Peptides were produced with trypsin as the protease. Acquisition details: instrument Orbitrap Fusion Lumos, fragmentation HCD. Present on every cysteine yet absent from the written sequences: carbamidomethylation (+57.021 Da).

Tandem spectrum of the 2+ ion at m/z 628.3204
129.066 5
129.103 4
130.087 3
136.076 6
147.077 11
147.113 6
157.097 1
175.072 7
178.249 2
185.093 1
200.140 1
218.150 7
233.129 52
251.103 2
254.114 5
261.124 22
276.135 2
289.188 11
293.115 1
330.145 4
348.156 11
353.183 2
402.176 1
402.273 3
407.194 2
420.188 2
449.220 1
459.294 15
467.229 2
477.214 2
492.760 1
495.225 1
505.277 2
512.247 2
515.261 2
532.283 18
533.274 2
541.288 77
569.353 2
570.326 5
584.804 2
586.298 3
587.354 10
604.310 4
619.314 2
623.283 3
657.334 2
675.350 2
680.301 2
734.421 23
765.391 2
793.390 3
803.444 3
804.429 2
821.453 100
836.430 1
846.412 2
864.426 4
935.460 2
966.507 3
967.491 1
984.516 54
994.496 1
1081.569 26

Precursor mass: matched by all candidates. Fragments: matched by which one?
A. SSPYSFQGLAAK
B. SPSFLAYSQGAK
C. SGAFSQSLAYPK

Chosen: A (SSPYSFQGLAAK). Matched ions (b and y): 14 for A, 7 for B and 2 for C.

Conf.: high, 99%
Labelled peaks: 129.103 [y1-H2O], 130.087 [y1-NH3], 136.076 [imm Y], 147.077 [a2], 147.113 [y1], 157.097 [int SP-CO], 175.072 [b2], 185.093 [int SP], 200.140 [y2-H2O], 218.150 [y2], 233.129 [int PY-CO], 251.103 [int YS], 254.114 [b3-H2O], 261.124 [int PY], 276.135 [int FQ], 289.188 [y3], 330.145 [int SPY-H2O], 348.156 [int SPY], 402.273 [y4], 420.188 [int SFQG], 459.294 [y5], 492.760 [y9++], 495.225 [int PYSF], 532.283 [y10-H2O++], 541.288 [y10++], 570.326 [y6-NH3], 584.804 [y11++], 587.354 [y6], 619.314 [prec-H2O++], 623.283 [int PYSFQ], 680.301 [int PYSFQG], 734.421 [y7], 803.444 [y8-H2O], 804.429 [y8-NH3], 821.453 [y8], 966.507 [y9-H2O], 967.491 [y9-NH3], 984.516 [y9], 1081.569 [y10]